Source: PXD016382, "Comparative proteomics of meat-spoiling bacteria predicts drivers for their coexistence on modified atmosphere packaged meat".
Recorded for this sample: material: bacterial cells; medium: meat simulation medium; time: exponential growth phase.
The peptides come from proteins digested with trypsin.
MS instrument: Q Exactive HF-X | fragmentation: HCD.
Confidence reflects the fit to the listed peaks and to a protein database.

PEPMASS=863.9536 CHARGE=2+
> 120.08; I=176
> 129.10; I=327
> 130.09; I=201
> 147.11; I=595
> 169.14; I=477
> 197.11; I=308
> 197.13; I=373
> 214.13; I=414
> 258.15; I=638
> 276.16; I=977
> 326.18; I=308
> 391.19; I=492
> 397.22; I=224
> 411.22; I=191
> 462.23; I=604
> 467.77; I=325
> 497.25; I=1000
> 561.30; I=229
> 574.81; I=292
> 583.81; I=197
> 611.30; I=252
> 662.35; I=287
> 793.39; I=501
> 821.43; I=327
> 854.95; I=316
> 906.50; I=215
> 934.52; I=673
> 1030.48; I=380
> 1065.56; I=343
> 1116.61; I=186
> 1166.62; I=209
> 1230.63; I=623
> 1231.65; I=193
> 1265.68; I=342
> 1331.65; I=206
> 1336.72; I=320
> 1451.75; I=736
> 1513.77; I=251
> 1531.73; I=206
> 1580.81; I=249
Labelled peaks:
147.11,y1 +K
276.16,y2 +E
391.19,y3 +D
462.23,y4 +A
561.30,y5 +V
662.35,y6 +T
793.39,y7 +M
1116.61,y10 +PLI
1513.77,y14
214.13,b2 +GR
497.25,b5 +PAD
611.30,b6 +N
821.43,b8 +PL
411.22,b8++
934.52,b9 +I
467.77,b9++
1065.56,b10 +M
1166.62,b11 +T
583.81,b11++
1265.68,b12 +V
1336.72,b13 +A
1451.75,b14 +D
1580.81,b15 +E
129.10,y1-H2O
130.09,y1-NH3
258.15,y2-H2O
197.11,b2-NH3
574.81,b11-H2O++
854.95,precursor-H2O++
Rank 1: GRPADNPLIMTVADEK
Confidence in the match: almost certain
PTMs: none | Formula: C73H123N21O25S | Monoisotopic mass: 1725.8720 Da | Intensity explained: 78% | Bonds covered: 11 of 15 | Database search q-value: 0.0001 | Protein's organism: Leuconostoc gasicomitatum | Precursor neutral mass: 1725.893 Da | Residues whose order the peaks leave open: G1-R2, P3-D5, P7-L8